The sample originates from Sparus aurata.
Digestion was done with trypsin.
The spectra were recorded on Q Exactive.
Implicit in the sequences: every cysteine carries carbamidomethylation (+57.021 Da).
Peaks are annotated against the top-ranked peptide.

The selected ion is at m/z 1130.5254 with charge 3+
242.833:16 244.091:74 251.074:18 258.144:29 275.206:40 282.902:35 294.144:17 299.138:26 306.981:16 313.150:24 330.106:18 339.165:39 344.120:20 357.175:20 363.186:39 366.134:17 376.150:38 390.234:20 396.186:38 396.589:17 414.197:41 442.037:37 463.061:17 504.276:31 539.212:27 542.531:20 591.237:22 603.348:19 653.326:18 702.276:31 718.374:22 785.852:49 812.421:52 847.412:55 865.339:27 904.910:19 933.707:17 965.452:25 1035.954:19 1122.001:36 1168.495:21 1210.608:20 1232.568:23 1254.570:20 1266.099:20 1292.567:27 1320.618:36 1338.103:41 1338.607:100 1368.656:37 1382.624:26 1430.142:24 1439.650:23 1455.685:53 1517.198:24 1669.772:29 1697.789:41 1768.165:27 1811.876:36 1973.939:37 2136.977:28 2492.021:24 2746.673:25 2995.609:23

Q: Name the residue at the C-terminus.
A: Lysine [K].

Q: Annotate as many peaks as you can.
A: [(275.206, "y_2 +KK"), (390.234, "y_3 +D"), (504.276, "y_4 +N"), (603.348, "y_5 +V"), (718.374, "y_6 +D"), (847.412, "y_7 +E"), (1368.656, "y_12"), (1455.685, "y_13 +S"), (1697.789, "y_15 +NQ"), (1973.939, "y_17 +YL"), (2136.977, "y_18 +Y"), (1338.103, "y_22^2+"), (1517.198, "y_26^2+"), (244.091, "b_2 +EN"), (357.175, "b_3 +L"), (414.197, "b_4 +G"), (812.421, "b_8"), (1430.142, "y_24-H2O^2+"), (339.165, "b_3-H2O"), (396.186, "b_4-H2O"), (258.144, "GVT internal"), (376.150, "PDY internal"), (539.212, "PDYY internal"), (702.276, "PDYYY internal"), (865.339, "PDYYYY internal"), (1338.607, "y_22^2+ M+1")]

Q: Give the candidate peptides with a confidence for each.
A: ENLGVTTPDYYYYLNQSGTYTVEDVNDKK (very high)

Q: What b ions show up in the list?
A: b2, b3, b4 and b8.

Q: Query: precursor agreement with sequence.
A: The m/z calculates to 1130.5280, so the error is -2.3 ppm.